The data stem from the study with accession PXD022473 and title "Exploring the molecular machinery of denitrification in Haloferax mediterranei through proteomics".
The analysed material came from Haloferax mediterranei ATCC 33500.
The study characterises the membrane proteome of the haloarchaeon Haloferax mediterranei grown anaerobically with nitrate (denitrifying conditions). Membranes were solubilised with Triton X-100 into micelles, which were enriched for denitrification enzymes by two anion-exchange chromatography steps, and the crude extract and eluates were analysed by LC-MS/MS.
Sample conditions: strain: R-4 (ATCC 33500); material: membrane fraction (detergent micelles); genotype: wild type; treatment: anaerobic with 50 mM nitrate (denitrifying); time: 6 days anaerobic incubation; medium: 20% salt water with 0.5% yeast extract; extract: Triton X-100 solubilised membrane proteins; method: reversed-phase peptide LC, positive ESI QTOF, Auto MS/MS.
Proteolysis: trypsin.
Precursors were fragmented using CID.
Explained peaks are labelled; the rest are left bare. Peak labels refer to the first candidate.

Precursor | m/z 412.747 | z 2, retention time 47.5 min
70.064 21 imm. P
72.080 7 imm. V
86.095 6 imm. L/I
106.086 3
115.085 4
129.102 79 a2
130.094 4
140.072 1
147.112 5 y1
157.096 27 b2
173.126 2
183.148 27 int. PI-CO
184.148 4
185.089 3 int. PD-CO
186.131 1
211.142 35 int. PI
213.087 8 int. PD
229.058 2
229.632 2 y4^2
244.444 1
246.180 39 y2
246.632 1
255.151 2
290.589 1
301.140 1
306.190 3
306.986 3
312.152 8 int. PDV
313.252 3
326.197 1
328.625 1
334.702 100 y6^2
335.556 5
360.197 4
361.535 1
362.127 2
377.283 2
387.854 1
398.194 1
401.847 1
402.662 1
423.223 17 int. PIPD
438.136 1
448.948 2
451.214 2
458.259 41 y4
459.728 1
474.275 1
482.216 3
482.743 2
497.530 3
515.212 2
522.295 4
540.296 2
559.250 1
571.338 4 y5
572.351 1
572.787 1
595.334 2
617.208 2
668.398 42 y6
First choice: GVPIPDVK
Probability correct: 0.95
Modifications: none
Chemical formula: C38H65N9O11
Calculated mass: 823.4804 Da
Cleavages seen: 5 of 7
Source protein: Small ribosomal subunit protein uS15 (rps15P, I3R3R6)
Location: 61-68